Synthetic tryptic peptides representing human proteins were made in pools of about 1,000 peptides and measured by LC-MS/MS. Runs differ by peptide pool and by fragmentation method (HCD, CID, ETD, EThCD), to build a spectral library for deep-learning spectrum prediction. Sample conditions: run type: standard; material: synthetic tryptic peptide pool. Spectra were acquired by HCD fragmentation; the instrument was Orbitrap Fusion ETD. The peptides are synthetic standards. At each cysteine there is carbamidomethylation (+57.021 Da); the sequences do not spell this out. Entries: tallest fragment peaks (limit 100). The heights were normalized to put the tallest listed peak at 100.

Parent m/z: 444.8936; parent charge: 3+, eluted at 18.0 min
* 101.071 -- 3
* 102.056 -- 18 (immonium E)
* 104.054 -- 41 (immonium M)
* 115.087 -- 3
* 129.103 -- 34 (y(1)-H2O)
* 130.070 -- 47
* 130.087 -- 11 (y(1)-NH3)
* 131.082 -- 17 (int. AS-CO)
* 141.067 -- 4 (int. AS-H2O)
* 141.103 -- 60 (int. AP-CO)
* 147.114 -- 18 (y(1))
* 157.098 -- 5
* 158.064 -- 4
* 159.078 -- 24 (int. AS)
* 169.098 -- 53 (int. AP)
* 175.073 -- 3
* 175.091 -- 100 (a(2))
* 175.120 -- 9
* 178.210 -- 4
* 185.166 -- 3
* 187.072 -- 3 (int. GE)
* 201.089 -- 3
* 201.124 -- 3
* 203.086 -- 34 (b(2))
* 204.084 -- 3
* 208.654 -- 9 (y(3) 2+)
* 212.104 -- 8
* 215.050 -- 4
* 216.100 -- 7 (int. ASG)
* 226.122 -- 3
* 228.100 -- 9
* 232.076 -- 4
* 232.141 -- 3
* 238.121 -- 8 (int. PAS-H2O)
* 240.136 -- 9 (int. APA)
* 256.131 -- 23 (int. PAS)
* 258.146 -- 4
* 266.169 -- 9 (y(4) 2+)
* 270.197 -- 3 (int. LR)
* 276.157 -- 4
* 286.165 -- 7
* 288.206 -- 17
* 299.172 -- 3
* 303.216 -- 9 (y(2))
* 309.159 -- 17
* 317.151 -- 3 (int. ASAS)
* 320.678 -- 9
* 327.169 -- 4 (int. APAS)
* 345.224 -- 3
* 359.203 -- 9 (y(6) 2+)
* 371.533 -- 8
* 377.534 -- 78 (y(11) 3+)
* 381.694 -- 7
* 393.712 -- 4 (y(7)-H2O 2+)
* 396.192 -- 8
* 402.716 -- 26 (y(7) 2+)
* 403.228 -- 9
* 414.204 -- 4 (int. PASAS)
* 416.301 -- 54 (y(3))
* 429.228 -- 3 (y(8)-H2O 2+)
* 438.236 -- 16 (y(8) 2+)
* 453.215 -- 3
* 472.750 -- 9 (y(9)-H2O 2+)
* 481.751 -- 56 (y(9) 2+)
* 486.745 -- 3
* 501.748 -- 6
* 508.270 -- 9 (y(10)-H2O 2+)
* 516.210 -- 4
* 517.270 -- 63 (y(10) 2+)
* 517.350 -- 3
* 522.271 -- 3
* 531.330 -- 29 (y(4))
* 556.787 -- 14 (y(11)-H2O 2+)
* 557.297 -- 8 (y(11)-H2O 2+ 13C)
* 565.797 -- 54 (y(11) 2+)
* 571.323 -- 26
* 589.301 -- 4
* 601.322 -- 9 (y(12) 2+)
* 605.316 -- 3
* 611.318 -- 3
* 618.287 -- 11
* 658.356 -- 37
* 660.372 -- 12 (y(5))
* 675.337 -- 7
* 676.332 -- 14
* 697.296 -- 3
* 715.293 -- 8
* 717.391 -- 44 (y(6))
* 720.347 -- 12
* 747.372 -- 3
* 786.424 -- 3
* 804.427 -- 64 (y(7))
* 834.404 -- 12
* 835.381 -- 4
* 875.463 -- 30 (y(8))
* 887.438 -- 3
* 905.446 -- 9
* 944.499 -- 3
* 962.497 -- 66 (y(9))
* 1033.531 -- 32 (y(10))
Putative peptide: MAPASASGEDLRK [firm]
Modified residues: none; Theoretical neutral mass: 1331.6503 Da; Error: +6.5 ppm; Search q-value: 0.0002; Order not shown by the fragments: none